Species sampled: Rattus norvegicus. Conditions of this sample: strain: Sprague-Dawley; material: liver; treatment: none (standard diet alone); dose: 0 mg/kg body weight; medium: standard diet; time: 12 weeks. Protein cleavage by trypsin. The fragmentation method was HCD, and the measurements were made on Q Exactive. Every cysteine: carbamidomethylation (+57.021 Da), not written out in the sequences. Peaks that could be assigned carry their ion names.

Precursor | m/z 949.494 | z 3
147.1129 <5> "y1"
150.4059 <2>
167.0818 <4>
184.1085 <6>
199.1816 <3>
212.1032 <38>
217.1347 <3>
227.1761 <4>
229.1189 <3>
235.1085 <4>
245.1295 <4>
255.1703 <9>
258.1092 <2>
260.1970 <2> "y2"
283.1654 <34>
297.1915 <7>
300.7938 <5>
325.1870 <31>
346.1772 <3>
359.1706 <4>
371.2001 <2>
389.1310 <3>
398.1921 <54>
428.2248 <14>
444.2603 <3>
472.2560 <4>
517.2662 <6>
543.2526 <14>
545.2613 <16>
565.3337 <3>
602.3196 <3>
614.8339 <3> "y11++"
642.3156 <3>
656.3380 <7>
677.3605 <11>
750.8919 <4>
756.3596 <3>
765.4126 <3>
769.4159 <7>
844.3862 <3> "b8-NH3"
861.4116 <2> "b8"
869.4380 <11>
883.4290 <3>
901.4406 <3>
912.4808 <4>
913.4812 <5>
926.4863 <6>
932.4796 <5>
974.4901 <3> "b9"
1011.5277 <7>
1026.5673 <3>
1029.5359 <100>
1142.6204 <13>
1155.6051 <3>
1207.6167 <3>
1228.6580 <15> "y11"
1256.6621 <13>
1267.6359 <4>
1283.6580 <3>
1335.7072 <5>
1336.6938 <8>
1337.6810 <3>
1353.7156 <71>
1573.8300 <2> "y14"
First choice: LQNSGFDVILADPFTPCGDLLAEILK
Est. probability: 60%
Next best: something else (40%)
Observed mass: 2845.460 Da